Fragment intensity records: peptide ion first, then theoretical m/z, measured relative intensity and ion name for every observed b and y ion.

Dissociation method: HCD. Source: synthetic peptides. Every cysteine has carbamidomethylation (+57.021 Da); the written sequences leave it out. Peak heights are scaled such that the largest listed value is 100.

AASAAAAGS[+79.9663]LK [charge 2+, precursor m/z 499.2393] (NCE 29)
143.081 78 b2;
147.113 29 y1;
230.114 71 b3;
260.197 10 y2;
301.151 43 b4;
349.168 9 y7 2+;
372.188 24 b5;
443.225 9 b6;
484.217 15 y4;
555.254 64 y5;
571.283 11 b8;
626.291 87 y6;
697.328 100 y7;
768.365 29 y8;
855.397 64 y9

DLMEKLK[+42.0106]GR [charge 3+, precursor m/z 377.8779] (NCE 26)
175.119 2 y1;
229.118 14 b2;
232.140 10 y2;
322.216 33 y5 2+;
386.737 20 y6 2+;
402.246 20 y3;
452.258 100 y7 2+;
508.800 3 y8 2+;
515.330 39 y4;
643.425 28 y5;
772.468 13 y6

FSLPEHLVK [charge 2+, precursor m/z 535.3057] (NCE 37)
147.113 16 y1;
235.108 43 b2;
246.181 8 y2;
359.265 10 y3;
361.713 35 y6 2+;
418.255 3 y7 2+;
496.324 32 y4;
625.367 11 y5;
711.346 2 b6;
722.420 100 y6;
824.430 1 b7;
835.504 14 y7;
922.536 14 y8

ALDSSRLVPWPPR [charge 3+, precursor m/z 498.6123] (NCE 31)
175.119 6 y1;
185.128 12 b2;
272.172 4 y2;
300.155 2 b3;
315.664 4 b6 2+;
326.682 13 y5 2+;
369.224 29 y3;
372.206 2 b7 2+;
421.740 1 b8 2+;
470.267 3 b9 2+;
554.325 4 y9 2+;
555.304 6 y4;
597.841 22 y10 2+;
630.321 8 b6;
652.357 47 y5;
655.354 100 y11 2+;
711.896 7 y12 2+;
743.405 15 b7;
751.425 1 y6;
842.473 15 b8;
864.509 1 y7

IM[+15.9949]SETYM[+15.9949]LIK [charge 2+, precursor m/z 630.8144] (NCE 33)
147.113 34 y1;
260.197 20 y2;
261.127 42 b2;
348.159 10 b3;
373.281 16 y3;
520.316 8 y4;
683.380 12 y5;
741.312 16 b6;
784.427 26 y6;
913.470 16 y7;
1000.502 100 y8;
1147.537 14 y9

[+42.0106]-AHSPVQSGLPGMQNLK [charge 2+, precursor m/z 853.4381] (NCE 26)
147.113 14 y1;
251.114 53 b2;
260.197 8 y2;
338.146 100 b3;
374.240 9 y3;
502.298 7 y4;
534.267 17 b5;
662.326 12 b6;
728.385 15 y14 2+;
787.413 79 y7;
796.914 28 y15 2+;
806.379 9 b8;
919.463 45 b9;
957.519 18 y9;
1016.516 7 b10;
1044.551 23 y10;
1172.609 12 y11;
1204.578 10 b12;
1332.636 15 b13;
1368.730 73 y13;
1455.762 23 y14

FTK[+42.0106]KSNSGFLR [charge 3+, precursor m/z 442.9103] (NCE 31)
175.119 27 y1;
218.139 3 y3 2+;
249.123 10 b2;
288.203 20 y2;
290.166 1 y5 2+;
419.229 5 b3;
435.271 23 y3;
454.751 31 y8 2+;
492.293 53 y4;
539.804 56 y9 2+;
547.324 2 b4;
579.325 46 y5;
590.328 44 y10 2+;
634.356 5 b5;
693.368 23 y6;
748.399 1 b6;
780.400 100 y7;
908.495 55 y8